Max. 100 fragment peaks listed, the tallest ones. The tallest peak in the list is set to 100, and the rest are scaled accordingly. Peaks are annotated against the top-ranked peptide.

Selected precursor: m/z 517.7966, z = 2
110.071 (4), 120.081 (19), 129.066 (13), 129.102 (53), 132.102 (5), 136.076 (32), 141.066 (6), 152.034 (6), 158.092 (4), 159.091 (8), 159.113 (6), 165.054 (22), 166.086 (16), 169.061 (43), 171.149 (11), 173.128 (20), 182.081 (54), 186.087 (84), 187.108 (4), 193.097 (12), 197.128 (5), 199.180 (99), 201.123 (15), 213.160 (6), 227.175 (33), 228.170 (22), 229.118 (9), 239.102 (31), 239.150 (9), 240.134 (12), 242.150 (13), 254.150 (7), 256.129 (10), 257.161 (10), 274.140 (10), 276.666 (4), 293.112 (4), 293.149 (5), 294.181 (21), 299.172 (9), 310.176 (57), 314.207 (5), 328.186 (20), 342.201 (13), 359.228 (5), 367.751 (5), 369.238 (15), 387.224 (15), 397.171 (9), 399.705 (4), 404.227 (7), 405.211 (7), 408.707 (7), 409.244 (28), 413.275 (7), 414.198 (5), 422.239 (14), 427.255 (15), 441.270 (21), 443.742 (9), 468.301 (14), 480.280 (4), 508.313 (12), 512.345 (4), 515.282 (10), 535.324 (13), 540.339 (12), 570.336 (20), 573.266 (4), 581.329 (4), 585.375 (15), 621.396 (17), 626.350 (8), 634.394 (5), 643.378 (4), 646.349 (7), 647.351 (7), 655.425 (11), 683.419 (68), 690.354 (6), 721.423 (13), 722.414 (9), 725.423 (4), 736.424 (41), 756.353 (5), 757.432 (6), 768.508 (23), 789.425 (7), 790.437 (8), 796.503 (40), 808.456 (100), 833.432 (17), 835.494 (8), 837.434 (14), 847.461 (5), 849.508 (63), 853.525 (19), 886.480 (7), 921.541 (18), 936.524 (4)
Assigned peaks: 182.081 -> y1 | 310.176 -> y2 | 409.244 -> y3 | 508.313 -> y4 | 621.396 -> y5 | 736.424 -> y6 | 849.508 -> y7 | 186.087 -> b2 | 299.172 -> b3 | 414.198 -> b4 | 626.350 -> b6 | 725.423 -> b7 | 293.149 -> y2-NH3 | 480.280 -> y8-H2O 2+ | 169.061 -> b2-NH3 | 397.171 -> b4-NH3 | 158.092 -> a2 | 328.186 -> DLV internal | 342.201 -> LDL internal | 427.255 -> DLVV internal | 441.270 -> LDLV internal | 136.076 -> immonium Y
Peptide call: GQLDLVVKY
P(correct): 99%
Mass error: -2.1 ppm
Backbone bonds with an ion: 7 of 8
Source protein: PWWP domain-containing DNA repair factor 3A (PWWP3A, Q2TAK8)
Position in protein: 623-631
Taxon: Homo sapiens
Observed mass: 1033.579 Da

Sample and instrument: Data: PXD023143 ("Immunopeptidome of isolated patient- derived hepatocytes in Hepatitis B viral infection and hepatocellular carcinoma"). The origin of the sample is Homo sapiens. The sample: extract: HLA-I bound peptides (immunoprecipitation). The peptides went into the measurement without being digested by a protease. Which instrument and fragmentation? Orbitrap Fusion Lumos and HCD.